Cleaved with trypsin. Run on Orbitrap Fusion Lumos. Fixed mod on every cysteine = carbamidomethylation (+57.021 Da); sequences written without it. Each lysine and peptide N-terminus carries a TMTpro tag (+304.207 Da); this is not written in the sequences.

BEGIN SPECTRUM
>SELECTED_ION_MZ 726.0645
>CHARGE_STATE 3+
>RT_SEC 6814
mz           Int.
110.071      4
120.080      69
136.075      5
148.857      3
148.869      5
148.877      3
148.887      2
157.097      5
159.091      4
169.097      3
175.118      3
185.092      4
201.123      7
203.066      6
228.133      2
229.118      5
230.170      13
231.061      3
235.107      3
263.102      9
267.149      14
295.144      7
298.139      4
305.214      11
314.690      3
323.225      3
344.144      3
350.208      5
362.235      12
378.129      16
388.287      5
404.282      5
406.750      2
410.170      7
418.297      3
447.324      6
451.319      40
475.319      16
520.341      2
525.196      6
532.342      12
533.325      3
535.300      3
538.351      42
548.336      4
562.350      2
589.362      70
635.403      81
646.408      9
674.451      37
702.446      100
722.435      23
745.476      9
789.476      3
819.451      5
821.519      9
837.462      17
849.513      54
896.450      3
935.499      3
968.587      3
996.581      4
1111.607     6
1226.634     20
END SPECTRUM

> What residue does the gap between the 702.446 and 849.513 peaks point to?
With a residue mass of 147.068, phenylalanine (F) matches the gap of 147.067.

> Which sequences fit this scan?
GIGGIFFDDLDSPSK (near certain, 99%)

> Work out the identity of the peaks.
immonium F 120.080 | int(SP-CO) 157.097 | int(SP) 185.092 | int(DL-CO) 201.123 | int(DS) 203.066 | int(IGG) 228.133 | int(DL) 229.118 | int(DD) 231.061 | int(FD-CO) 235.107 | int(FD) 263.102 | int(FF-CO) 267.149 | int(FF) 295.144 | cleaved tag 305.214 | int(DDL) 344.144 | b1 362.235 | int(FDD) 378.129 | int(FFD) 410.170 | a2 447.324 | y1 451.319 | b2 475.319 | y2-H2O 520.341 | int(FFDD) 525.196 | b3 532.342 | y2 538.351 | b4 589.362 | y3 635.403 | a5 674.451 | b5 702.446 | y4 722.435 | y5-H2O 819.451 | a6 821.519 | y5 837.462 | b6 849.513 | a7 968.587 | b7 996.581 | b8 1111.607 | b9 1226.634

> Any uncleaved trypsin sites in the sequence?
Missed sites: 0.

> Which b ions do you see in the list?
b1, b2, b3, b4, b5, b6, b7, b8 and b9.

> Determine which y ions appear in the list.
y1, y2, y3, y4 and y5.